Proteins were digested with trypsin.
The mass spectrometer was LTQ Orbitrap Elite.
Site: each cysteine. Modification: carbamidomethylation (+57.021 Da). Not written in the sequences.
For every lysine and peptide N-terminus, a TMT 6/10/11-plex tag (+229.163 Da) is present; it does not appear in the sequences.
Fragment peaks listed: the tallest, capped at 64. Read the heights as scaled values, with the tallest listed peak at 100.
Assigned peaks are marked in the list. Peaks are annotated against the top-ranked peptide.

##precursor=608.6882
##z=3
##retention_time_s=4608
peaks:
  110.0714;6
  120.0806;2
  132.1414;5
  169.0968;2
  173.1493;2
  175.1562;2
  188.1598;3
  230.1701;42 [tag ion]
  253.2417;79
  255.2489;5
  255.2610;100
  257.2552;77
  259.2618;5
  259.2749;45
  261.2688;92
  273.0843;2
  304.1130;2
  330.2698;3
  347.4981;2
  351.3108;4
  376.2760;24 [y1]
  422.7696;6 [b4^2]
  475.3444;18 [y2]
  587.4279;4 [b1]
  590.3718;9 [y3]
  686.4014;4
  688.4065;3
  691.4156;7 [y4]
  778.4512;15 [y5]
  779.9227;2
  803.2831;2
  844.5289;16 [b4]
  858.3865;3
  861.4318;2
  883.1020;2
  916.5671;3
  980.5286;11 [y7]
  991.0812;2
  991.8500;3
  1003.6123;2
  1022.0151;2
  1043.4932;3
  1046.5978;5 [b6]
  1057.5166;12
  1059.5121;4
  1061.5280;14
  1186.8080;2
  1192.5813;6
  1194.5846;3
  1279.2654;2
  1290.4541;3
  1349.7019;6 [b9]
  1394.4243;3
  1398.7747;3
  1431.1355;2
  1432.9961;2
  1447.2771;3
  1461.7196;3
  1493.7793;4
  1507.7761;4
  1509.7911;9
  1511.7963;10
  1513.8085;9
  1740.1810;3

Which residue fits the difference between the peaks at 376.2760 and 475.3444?
The spacing comes out at 99.0684. That corresponds to valine (V), residue mass 99.0684.

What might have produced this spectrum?
KAADAMSTDVK
Certainty: very strong

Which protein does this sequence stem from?
Protein disulfide-isomerase (MGAL_10B041861, A0A8B6G1S8), residues 165 to 175.

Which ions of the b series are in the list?
b1, b4, b6 and b9.

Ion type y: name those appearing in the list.
y1, y2, y3, y4, y5 and y7.